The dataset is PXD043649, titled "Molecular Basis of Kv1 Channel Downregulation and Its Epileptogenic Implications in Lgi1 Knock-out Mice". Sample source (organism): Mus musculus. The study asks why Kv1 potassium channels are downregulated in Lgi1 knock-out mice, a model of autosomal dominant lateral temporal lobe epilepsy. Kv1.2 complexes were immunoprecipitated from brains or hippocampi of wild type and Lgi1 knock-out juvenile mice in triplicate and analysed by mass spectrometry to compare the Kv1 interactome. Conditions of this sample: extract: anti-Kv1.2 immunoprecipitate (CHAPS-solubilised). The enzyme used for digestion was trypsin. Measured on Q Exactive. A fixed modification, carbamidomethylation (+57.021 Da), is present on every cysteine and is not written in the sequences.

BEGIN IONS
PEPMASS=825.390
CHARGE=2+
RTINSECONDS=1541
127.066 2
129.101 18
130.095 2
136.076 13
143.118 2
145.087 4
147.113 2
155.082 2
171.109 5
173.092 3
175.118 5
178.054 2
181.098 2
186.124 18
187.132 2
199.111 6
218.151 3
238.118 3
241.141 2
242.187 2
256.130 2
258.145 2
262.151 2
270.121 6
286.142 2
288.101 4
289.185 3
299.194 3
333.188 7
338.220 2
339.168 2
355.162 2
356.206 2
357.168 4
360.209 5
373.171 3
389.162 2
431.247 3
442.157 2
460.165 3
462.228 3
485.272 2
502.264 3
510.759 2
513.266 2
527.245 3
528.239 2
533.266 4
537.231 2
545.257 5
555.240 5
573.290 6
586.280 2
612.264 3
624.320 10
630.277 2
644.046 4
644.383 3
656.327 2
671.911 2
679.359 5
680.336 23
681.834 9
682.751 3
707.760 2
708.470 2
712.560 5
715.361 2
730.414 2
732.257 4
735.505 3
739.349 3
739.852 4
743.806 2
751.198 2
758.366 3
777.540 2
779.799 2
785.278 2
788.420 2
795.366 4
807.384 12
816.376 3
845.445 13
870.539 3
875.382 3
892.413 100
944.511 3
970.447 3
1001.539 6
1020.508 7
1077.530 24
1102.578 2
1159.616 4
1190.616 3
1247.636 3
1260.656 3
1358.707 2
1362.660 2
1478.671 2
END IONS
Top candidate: ATDN(+0.98)GLGKPDFAEASR - secure
Chemical formula: C69H108N20O27 | Calculated mass: 1648.7693 Da | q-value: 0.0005 | Protein match: Potassium voltage-gated channel subfamily A member 6 (Kcna6, Q61923) | Precursor neutral mass: 1648.765 Da | Order taken from the database: A1-T2
Matched peaks: y8+ (892.413), y10+ (1077.530), y6+ (680.336), int(GK) (186.124), y12++ (624.320), y13++ (681.834), y3+ (333.188), y9+ (1020.508), y1+ (175.118), b6-H2O+ (555.240), y7+ (795.366), y5+ (533.266), y14++ isotope (739.852), y11+ (1190.616), y4+ (462.228), b5+ (460.165), b10+ (970.447), b2+ (173.092), y8-NH3+ (875.382), y14++ (739.349), y12+ (1247.636), b7-H2O+ (612.264), b8+ (758.366), b7+ (630.277), y13+ (1362.660), b5-H2O+ (442.157), b2-H2O+ (155.082), y2+ (262.151), y9++ (510.759)